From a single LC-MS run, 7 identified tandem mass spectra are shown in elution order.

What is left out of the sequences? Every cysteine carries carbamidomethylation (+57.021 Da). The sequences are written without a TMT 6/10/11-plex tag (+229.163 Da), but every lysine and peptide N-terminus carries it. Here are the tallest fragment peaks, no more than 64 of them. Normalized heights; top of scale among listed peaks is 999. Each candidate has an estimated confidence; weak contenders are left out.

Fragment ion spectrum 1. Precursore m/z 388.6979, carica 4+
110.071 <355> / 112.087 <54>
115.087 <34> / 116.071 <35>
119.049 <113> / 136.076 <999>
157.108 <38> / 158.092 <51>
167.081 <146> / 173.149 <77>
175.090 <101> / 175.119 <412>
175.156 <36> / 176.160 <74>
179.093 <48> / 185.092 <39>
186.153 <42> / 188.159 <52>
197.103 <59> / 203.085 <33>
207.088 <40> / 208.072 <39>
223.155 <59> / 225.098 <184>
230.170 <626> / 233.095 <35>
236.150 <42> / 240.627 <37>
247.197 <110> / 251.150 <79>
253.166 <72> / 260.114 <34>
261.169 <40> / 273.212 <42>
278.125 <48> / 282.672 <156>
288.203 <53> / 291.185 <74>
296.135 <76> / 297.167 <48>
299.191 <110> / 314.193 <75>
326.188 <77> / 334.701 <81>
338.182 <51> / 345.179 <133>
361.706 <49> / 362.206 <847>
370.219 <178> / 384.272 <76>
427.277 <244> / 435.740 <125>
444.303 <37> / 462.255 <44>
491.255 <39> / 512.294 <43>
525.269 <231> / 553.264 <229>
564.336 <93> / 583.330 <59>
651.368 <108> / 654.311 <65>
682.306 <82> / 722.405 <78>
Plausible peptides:
- CYEMASHLRR (99%)
Calculated mass: 1550.7649 Da | Order not shown by the fragments: C1-Y2, L8-R9
Assignments:
- 110.071: immonium H
- 112.087: immonium R-NH3
- 136.076: immonium Y
- 157.108: y1-H2O
- 158.092: y1-NH3
- 175.090: MA-CO internal
- 175.119: y1
- 197.103: SH-CO internal
- 203.085: MA internal
- 207.088: SH-H2O internal
- 223.155: HL-CO internal
- 225.098: SH internal
- 230.170: whole tag
- 251.150: HL internal
- 278.125: ASH-H2O internal
- 282.672: y4-NH3^2+
- 291.185: y4^2+
- 296.135: ASH internal
- 314.193: y2-NH3
- 326.188: y5-NH3^2+
- 334.701: y5^2+
- 338.182: SHL internal
- 361.706: y6-NH3^2+
- 362.206: a1
- 370.219: y6^2+
- 427.277: y3-NH3
- 435.740: y7^2+
- 444.303: y3
- 491.255: y8-H2O^2+
- 525.269: a2
- 553.264: b2
- 564.336: y4-NH3
- 651.368: y5-NH3
- 654.311: a3
- 682.306: b3
- 722.405: y6-NH3

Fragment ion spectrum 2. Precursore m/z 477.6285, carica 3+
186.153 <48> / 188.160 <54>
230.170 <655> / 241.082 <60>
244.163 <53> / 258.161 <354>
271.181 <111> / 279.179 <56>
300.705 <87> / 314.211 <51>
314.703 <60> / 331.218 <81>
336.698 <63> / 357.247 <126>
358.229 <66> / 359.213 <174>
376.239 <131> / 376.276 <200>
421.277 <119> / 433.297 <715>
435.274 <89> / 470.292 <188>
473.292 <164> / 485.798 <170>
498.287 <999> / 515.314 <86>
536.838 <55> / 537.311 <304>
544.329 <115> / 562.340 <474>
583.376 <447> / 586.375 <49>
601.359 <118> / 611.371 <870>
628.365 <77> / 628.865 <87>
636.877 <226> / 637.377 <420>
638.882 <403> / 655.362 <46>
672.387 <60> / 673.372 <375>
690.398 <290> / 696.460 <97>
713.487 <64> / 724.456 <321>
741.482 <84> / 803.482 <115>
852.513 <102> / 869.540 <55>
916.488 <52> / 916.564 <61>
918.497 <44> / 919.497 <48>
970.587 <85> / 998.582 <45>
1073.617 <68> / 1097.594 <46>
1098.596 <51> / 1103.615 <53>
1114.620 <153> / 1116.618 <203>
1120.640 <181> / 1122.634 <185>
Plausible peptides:
- ERLIQEGK (99%)
Calculated mass: 1429.8659 Da | Order not shown by the fragments: none
Assignments:
- 230.170: whole tag
- 258.161: b2^2+
- 314.703: b3^2+
- 331.218: a1
- 336.698: y4-H2O^2+
- 358.229: y7^3+
- 359.213: b1
- 376.276: y1
- 433.297: y2
- 435.274: b5^2+
- 498.287: b2-NH3
- 515.314: b2
- 536.838: y7^2+
- 544.329: y3-H2O
- 562.340: y3
- 611.371: b3-NH3
- 672.387: y4-H2O
- 673.372: y4-NH3
- 690.398: y4
- 713.487: a4
- 724.456: b4-NH3
- 741.482: b4
- 803.482: y5
- 852.513: b5-NH3
- 869.540: b5
- 916.564: y6
- 970.587: a6
- 998.582: b6

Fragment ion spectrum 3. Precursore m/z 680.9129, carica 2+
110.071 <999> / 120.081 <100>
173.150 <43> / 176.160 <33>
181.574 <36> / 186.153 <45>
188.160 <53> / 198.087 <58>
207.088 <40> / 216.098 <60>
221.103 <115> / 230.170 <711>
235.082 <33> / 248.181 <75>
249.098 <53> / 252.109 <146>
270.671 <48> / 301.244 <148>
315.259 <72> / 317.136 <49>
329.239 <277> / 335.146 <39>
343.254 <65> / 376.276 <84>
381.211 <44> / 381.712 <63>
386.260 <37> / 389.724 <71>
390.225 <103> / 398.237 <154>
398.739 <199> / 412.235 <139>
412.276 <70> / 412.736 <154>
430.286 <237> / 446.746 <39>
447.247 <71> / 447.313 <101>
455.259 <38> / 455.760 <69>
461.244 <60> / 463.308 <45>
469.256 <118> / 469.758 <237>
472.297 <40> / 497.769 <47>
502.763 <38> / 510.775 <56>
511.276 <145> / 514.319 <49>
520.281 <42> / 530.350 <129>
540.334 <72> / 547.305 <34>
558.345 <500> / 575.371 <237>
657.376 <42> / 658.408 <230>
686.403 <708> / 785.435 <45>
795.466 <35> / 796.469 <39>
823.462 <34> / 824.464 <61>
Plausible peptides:
- IEGQQISK (90%)
Calculated mass: 1359.8128 Da | Order not shown by the fragments: G3-Q4
Assignments:
- 230.170: whole tag
- 315.259: a1
- 343.254: b1
- 376.276: y1
- 463.308: y2
- 472.297: b2
- 657.376: b4
- 785.435: b5

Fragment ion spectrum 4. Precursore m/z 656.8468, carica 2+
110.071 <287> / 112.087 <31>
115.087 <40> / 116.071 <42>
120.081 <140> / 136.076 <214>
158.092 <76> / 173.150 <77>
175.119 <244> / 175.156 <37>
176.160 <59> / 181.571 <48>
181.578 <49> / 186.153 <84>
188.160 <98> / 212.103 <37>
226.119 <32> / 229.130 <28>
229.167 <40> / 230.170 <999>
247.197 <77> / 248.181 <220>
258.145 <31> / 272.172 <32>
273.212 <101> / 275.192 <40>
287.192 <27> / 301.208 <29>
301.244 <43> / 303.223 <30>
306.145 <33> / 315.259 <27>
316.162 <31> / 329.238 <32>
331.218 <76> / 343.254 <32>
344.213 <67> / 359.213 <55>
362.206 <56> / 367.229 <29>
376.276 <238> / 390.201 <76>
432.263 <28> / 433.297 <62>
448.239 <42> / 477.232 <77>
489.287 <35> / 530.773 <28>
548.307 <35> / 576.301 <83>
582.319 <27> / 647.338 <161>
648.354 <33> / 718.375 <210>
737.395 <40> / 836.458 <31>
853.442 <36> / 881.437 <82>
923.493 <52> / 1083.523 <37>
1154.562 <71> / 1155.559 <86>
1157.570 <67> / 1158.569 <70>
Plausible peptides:
- CSVAAYVSAR (99%)
Calculated mass: 1311.6808 Da | Order not shown by the fragments: V7-A9
Assignments:
- 112.087: immonium R-NH3
- 136.076: immonium Y
- 158.092: y1-NH3
- 175.119: y1
- 229.130: y2-NH3
- 230.170: whole tag
- 258.145: SVA internal
- 306.145: AAY internal
- 316.162: y3-NH3
- 362.206: a1
- 390.201: b1
- 477.232: b2
- 548.307: a3
- 576.301: b3
- 647.338: b4
- 718.375: b5
- 737.395: y7
- 836.458: y8
- 853.442: a6
- 881.437: b6
- 923.493: y9

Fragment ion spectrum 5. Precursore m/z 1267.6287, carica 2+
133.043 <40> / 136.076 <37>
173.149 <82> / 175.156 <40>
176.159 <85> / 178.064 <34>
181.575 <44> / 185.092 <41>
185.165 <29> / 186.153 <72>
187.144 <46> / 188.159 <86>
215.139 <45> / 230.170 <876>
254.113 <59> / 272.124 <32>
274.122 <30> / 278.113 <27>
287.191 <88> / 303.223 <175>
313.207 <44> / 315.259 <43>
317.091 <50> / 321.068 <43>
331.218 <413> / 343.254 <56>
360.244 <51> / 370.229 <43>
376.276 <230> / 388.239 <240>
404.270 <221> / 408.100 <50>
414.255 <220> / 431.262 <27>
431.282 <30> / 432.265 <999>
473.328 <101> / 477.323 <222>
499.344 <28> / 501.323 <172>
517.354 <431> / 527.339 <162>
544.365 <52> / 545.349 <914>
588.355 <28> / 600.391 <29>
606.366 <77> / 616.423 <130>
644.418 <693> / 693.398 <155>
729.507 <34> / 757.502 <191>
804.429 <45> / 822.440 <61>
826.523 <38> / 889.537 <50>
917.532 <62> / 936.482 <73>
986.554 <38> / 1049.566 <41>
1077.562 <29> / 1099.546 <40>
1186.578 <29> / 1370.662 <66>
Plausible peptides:
- TTIVICCSPSSYNESETK (99%)
Calculated mass: 2533.2446 Da | Order not shown by the fragments: P9-S10
Assignments:
- 133.043: immonium C(cam)
- 136.076: immonium Y
- 185.092: SP internal
- 187.144: TI-CO internal
- 215.139: TI internal
- 230.170: whole tag
- 254.113: SPS-H2O internal
- 272.124: SPS internal
- 274.122: IC internal
- 278.113: YN internal
- 303.223: a1
- 321.068: CC internal
- 331.218: b1
- 376.276: y1
- 404.270: a2
- 408.100: CCS internal
- 414.255: b2-H2O
- 432.265: b2
- 477.323: y2
- 517.354: a3
- 527.339: b3-H2O
- 545.349: b3
- 588.355: y3-H2O
- 606.366: y3
- 616.423: a4
- 644.418: b4
- 693.398: y4
- 729.507: a5
- 757.502: b5
- 804.429: y5-H2O
- 822.440: y5
- 889.537: a6
- 917.532: b6
- 936.482: y6
- 1049.566: a7
- 1077.562: b7
- 1099.546: y7
- 1186.578: y8
- 1370.662: y10

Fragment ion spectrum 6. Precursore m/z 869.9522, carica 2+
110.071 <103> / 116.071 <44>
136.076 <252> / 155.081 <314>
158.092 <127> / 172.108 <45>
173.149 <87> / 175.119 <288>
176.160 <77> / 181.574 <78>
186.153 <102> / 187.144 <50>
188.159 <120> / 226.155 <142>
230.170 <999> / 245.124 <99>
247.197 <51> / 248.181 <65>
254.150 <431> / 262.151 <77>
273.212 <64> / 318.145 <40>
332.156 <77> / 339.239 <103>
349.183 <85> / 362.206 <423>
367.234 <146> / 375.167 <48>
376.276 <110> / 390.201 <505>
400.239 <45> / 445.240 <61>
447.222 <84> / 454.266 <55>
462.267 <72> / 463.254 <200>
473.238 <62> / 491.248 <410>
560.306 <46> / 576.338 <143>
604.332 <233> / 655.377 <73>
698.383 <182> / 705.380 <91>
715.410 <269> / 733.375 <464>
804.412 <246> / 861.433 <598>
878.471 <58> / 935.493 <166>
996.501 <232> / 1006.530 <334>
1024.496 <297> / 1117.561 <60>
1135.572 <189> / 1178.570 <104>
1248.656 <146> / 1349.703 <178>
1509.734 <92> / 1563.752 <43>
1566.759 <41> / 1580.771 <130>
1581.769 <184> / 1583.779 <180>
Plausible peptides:
- CTIEAGYPGVLSSR (99%)
Calculated mass: 1737.8923 Da | Order not shown by the fragments: P8-G9
Assignments:
- 136.076: immonium Y
- 155.081: PG internal
- 158.092: y1-NH3
- 175.119: y1
- 230.170: whole tag
- 245.124: y2-NH3
- 254.150: PGV internal
- 262.151: y2
- 318.145: GYP internal
- 332.156: y3-NH3
- 349.183: y3
- 362.206: a1
- 367.234: PGVL internal
- 375.167: GYPG internal
- 390.201: b1
- 445.240: y4-NH3
- 454.266: PGVLS internal
- 462.267: y4
- 463.254: a2
- 473.238: b2-H2O
- 491.248: b2
- 576.338: a3
- 604.332: b3
- 698.383: y7-NH3
- 705.380: a4
- 715.410: y7
- 733.375: b4
- 804.412: b5
- 861.433: b6
- 878.471: y8
- 935.493: y9
- 996.501: a7
- 1006.530: y10
- 1024.496: b7
- 1117.561: y11-H2O
- 1135.572: y11
- 1178.570: b9
- 1248.656: y12
- 1349.703: y13

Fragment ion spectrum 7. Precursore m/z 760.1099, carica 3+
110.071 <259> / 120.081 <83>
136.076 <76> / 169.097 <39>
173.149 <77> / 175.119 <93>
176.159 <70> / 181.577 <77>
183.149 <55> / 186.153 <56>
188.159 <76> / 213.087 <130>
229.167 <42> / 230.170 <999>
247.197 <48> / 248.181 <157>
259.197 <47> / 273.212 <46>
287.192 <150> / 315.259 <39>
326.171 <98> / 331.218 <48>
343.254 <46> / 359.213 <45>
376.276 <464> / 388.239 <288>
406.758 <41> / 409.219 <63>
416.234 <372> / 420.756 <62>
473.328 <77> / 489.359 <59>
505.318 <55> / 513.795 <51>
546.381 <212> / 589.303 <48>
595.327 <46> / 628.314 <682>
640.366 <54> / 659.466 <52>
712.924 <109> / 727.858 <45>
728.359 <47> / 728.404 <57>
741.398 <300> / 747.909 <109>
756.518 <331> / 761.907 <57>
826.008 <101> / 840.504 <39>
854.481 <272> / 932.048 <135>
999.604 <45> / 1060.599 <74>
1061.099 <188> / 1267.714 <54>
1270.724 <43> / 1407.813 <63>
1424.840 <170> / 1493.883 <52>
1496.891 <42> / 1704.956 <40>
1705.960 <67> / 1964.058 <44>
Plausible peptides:
- GEPDIIPATRNEPIGLK (99%)
Calculated mass: 2277.3098 Da | Order not shown by the fragments: P3-D4, P7-R10, N11-E12
Assignments:
- 169.097: PA internal
- 213.087: PD internal
- 230.170: whole tag
- 259.197: a1
- 287.192: b1
- 326.171: PDI internal
- 376.276: y1
- 388.239: a2
- 416.234: b2
- 489.359: y2
- 546.381: y3
- 628.314: b4
- 640.366: b10^2+
- 659.466: y4
- 712.924: y11^2+
- 741.398: b5
- 756.518: y5
- 761.907: b12^2+
- 826.008: y13^2+
- 854.481: b6
- 932.048: y15^2+
- 999.604: y7
- 1407.813: y11-NH3
- 1424.840: y11

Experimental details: organism=Mus musculus. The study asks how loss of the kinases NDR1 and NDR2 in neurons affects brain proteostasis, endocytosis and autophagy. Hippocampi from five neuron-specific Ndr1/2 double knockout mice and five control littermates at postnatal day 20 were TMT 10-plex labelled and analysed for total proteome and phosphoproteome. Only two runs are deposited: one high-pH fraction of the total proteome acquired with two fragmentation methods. Recorded for this sample: strain: C57BL/6J background; material: hippocampus; time: postnatal day 20; extract: total proteome (phospho-enrichment flow-through), high-pH reversed-phase fraction; tmt mix: 5 control and 5 Ndr1/2 double knockout hippocampi; fraction: high-pH fraction 4. The proteins were cleaved with trypsin. MS/MS on Orbitrap Eclipse, fragmentation by HCD.